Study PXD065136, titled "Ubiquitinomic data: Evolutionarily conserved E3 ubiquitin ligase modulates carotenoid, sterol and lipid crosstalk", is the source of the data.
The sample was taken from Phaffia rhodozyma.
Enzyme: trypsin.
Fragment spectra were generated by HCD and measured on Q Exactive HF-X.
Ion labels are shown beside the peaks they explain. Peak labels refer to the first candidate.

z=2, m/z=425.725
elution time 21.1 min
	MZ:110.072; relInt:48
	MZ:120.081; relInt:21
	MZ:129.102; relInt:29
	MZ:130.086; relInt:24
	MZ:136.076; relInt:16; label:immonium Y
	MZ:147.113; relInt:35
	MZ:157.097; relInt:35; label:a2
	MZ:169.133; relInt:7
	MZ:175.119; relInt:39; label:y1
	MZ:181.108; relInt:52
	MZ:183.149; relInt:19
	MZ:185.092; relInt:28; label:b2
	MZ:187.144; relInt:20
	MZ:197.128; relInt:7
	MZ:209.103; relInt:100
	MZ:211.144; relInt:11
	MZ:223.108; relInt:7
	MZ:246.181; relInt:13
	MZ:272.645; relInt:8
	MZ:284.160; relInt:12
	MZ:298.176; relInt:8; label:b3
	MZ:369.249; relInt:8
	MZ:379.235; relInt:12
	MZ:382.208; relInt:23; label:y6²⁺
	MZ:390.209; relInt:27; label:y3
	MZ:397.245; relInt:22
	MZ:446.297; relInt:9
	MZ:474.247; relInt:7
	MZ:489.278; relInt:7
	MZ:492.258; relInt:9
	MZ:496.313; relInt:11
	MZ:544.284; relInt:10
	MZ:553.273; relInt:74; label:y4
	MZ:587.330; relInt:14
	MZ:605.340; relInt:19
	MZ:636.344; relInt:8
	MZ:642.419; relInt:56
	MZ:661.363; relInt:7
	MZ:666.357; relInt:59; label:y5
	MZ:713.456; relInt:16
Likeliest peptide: SPLYTNR
Posterior probability: 0.99
Modifications: none | Elemental formula: C37H59N11O12 | Bond coverage: 5 of 6 | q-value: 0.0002